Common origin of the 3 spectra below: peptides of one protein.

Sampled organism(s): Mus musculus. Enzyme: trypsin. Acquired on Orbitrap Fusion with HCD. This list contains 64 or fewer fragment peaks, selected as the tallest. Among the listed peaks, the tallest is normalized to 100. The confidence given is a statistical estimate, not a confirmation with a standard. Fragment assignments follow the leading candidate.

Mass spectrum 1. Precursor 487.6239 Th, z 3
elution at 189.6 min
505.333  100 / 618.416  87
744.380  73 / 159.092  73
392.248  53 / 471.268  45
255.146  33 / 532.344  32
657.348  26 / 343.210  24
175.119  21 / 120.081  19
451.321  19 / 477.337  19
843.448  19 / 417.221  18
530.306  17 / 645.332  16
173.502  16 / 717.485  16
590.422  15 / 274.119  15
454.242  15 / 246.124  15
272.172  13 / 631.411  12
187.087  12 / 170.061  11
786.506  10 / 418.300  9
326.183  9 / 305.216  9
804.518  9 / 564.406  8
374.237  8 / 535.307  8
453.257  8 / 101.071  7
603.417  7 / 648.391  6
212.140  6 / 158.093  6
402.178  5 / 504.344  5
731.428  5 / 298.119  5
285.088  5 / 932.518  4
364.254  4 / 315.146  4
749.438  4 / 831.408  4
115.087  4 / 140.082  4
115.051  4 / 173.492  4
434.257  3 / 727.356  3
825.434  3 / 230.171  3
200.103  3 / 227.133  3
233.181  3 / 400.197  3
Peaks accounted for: {"y1+ +R": 175.119, "y2+ +P": 272.172, "y3+ +A": 343.210, "y4+ +Q": 471.268, "y5+ +W": 657.348, "y6+ +S": 744.380, "y7+ +V": 843.448, "y9++ +LL": 535.307, "b1+ +(tmtpro)-S": 392.248, "b2+ +L": 505.333, "b3+ +L": 618.416, "b4+ +V": 717.485, "b5+ +S": 804.518, "y1-NH3+": 158.093, "y2-NH3+": 255.146, "y3-NH3+": 326.183, "y4-H2O+": 453.257, "y4-NH3+": 454.242, "y6-NH3+": 727.356, "y7-H2O+": 825.434, "b5-H2O+": 786.506, "a1+": 364.254, "a2+": 477.337, "a3+": 590.422, "int(QA)": 200.103, "int(SW-CO)": 246.124, "int(SW)": 274.119, "int(WQ)": 315.146, "int(SWQ)": 402.178, "Q immonium": 101.071, "W immonium": 159.092, "whole tag": 305.216}
Proposed peptides:
1) (tmtpro)-SLLVSWQAPR	99%

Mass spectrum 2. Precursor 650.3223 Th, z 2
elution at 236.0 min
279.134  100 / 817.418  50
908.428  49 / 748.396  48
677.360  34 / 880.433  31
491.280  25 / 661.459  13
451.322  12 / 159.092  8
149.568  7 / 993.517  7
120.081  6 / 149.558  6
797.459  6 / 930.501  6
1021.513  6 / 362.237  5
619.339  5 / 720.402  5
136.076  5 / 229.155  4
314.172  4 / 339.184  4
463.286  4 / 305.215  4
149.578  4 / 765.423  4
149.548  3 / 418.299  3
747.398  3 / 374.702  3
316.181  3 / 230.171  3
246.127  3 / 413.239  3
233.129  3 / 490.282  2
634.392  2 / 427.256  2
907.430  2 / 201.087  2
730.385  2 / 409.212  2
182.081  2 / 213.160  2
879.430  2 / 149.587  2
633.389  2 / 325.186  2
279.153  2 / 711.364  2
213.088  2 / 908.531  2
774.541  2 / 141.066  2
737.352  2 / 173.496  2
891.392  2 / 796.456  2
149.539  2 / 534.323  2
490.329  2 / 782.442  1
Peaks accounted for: {"y1+ +Y": 182.081, "y2+ +P": 279.134, "b1+ +(tmtpro)-G": 362.237, "b2+ +E": 491.280, "b3+ +W": 677.360, "b4+ +A": 748.396, "b5+ +C(cam)": 908.428, "b6+ +I": 1021.513, "b4-H2O+": 730.385, "a2+": 463.286, "a4+": 720.402, "a5+": 880.433, "a6+": 993.517, "Y immonium": 136.076, "W immonium": 159.092, "whole tag": 305.215}
Proposed peptides:
1) (tmtpro)-GEWAC(cam)IPY	99%

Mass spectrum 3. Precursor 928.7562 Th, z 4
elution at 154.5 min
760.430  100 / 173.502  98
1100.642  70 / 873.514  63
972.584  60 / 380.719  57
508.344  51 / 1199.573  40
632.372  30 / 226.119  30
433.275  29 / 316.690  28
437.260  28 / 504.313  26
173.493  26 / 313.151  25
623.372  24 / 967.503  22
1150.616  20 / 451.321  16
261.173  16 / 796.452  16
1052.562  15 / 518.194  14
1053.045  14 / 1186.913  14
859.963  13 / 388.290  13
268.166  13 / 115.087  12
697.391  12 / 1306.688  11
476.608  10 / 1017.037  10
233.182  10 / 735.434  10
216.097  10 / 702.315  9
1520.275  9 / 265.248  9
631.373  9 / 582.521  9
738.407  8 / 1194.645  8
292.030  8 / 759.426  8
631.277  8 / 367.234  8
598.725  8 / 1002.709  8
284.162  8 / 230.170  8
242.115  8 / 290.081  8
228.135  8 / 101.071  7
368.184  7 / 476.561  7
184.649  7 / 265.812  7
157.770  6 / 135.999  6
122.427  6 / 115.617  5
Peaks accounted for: {"y1+ +K(tmtpro)": 451.321, "y2+ +G": 508.344, "y3+ +N(deam)": 623.372, "y8+": 1199.573, "y10++ +SK(tmtpro)": 859.963, "y12++ +SQ": 967.503, "y13++ +V": 1017.037, "y14++ +A": 1052.562, "y16++ +PV": 1150.616, "y19++ +PQS": 1306.688, "b1+ +(tmtpro)-Q": 433.275, "b2+ +A": 504.313, "b3+ +Q": 632.372, "b4+ +Q": 760.430, "b5+ +I": 873.514, "b6+ +V": 972.584, "b7+ +Q": 1100.642, "int(QS)": 216.097, "int(QP)": 226.119, "int(VQ)": 228.135, "int(PVA)": 268.166, "int(SPV)": 284.162, "int(PQS)": 313.151, "int(PVAV)": 367.234, "int(SQSK(tmtpro))": 735.434, "Q immonium": 101.071}
Proposed peptides:
1) (tmtpro)-QAQQIVQPQSPVAVSQSK(tmtpro)PGC(cam)FDN(deam)GK(tmtpro)	99%

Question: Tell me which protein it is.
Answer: Fibronectin (Fn1, P11276).